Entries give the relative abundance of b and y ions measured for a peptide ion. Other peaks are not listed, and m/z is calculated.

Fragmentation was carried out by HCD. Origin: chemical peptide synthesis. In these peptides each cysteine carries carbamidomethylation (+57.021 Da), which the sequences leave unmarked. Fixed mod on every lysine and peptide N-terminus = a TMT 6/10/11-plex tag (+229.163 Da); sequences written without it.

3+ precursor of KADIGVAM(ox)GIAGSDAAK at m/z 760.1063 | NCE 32
376.276  34 "y1"
387.250  50 "b3(2+)"
424.737  3 "y7(2+)"
443.792  8 "b4(2+)"
447.313  26 "y2"
472.302  29 "b5(2+)"
518.350  42 "y3"
521.837  47 "b6(2+)"
557.355  74 "b7(2+)"
587.428  5 "b1"
630.873  42 "b8(2+)"
633.377  21 "y4"
659.384  89 "b9(2+)"
715.926  53 "b10(2+)"
720.409  24 "y5"
751.444  58 "b11(2+)"
773.492  13 "b3"
777.430  84 "y6"
779.955  11 "b12(2+)"
823.471  3 "b13(2+)"
848.468  100 "y7"
880.984  5 "b14(2+)"
886.576  8 "b4"
916.503  3 "b15(2+)"
943.598  11 "b5"
952.022  3 "b16(2+)"
961.552  8 "y8"
1018.573  21 "y9"
1042.666  16 "b6"
1113.703  13 "b7"
1165.608  3 "y10"
1236.646  3 "y11"
1317.760  3 "b9"

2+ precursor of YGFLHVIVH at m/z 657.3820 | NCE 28
156.077  75 "y1"
255.145  40 "y2"
368.229  15 "y3"
393.234  1 "b1"
424.237  60 "b5(2+)"
450.255  1 "b2"
467.298  6 "y4"
473.771  100 "b6(2+)"
530.313  88 "b7(2+)"
579.847  58 "b8(2+)"
597.323  5 "b3"
604.357  4 "y5"
710.407  23 "b4"
847.466  26 "b5"
921.531  2 "y8"
946.535  40 "b6"
1059.619  54 "b7"
1158.687  52 "b8"

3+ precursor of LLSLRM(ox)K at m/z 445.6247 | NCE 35
262.159  1 "y2(2+)"
343.254  39 "b1"
376.276  58 "y1"
406.781  41 "b5(2+)"
456.338  48 "b2"
480.299  4 "b6(2+)"
496.810  3 "y6(2+)"
523.311  10 "y2"
543.370  100 "b3"
656.454  26 "b4"
812.556  1 "b5"

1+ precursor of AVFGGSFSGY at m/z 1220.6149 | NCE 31
182.081  2 "y1"
239.103  2 "y2"
301.207  66 "b1"
326.135  3 "y3"
400.276  100 "b2"
473.203  1 "y4"
547.344  64 "b3"
604.366  39 "b4"
661.387  41 "b5"
674.278  2 "y7"
748.419  65 "b6"
821.346  7 "y8"
895.488  37 "b7"
920.415  2 "y9"
982.520  38 "b8"
1039.541  22 "b9"

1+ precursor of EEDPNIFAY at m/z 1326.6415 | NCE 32
359.213  8 "b1"
488.255  10 "b2"
603.282  100 "b3"
700.335  3 "b4"
724.366  1 "y6"
814.378  34 "b5"
927.462  25 "b6"
1074.531  18 "b7"
1145.568  10 "b8"

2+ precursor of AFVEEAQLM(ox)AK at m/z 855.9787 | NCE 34
301.207  100 "b1"
376.276  74 "y1"
447.313  68 "y2"
448.276  99 "b2"
547.344  75 "b3"
594.348  22 "y3"
676.387  64 "b4"
707.432  16 "y4"
805.429  71 "b5"
835.491  11 "y5"
876.466  49 "b6"
906.528  11 "y6"
1004.525  58 "b7"
1035.571  9 "y7"
1117.609  33 "b8"
1164.613  12 "y8"
1263.682  5 "y9"
1264.645  9 "b9"
1335.682  3 "b10"
1410.750  5 "y10"

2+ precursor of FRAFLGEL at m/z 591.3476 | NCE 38
132.102  31 "y1"
261.145  3 "y2"
318.166  7 "y3"
376.226  25 "b4(2+)"
377.239  7 "b1"
431.250  3 "y4"
432.768  17 "b5(2+)"
461.279  32 "b6(2+)"
525.800  100 "b7(2+)"
533.340  5 "b2"
604.377  3 "b3"
751.445  10 "b4"
805.457  5 "y7"
864.529  6 "b5"
921.551  10 "b6"
1050.593  9 "b7"

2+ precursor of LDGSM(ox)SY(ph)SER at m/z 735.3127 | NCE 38
175.119  67 "y1"
304.162  9 "y2"
343.254  33 "b1"
391.194  6 "y3"
458.281  100 "b2"
515.303  11 "b3"
602.335  17 "b4"
634.223  14 "y4"
721.255  13 "y5"
749.370  6 "b5"
836.402  4 "b6"
1012.344  10 "y8"
1127.371  4 "y9"
1166.464  1 "b8"
1295.506  3 "b9"

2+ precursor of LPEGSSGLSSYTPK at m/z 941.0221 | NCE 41
343.254  52 "b1"
376.276  32 "y1"
440.307  3 "b2"
473.328  100 "y2"
569.350  10 "b3"
574.376  13 "y3"
626.371  4 "b4"
713.403  5 "b5"
737.440  5 "y4"
800.435  3 "b6"
824.472  5 "y5"
857.457  11 "b7"
911.504  6 "y6"
970.541  5 "b8"
1057.573  4 "b9"
1081.609  1 "y8"
1144.605  3 "b10"
1168.641  1 "y9"
1307.668  2 "b11"
1312.695  1 "y11"
1538.790  2 "y13"

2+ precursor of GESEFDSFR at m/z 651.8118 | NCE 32
175.119  36 "y1"
287.192  5 "b1"
322.187  5 "y2"
409.219  100 "y3"
416.234  13 "b2"
503.266  7 "b3"
524.246  3 "y4"
632.309  34 "b4"
671.315  13 "y5"
779.377  11 "b5"
800.357  2 "y6"
887.389  11 "y7"
894.404  79 "b6"
981.436  21 "b7"
1016.432  3 "y8"
1128.505  9 "b8"

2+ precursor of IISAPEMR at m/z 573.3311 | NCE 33
175.119  31 "y1"
306.159  100 "y2"
343.254  38 "b1"
456.338  21 "b2"
532.255  7 "y4"
543.370  21 "b3"
603.292  5 "y5"
614.407  49 "b4"
690.324  20 "y6"
803.408  47 "y7"
840.503  74 "b6"
971.543  10 "b7"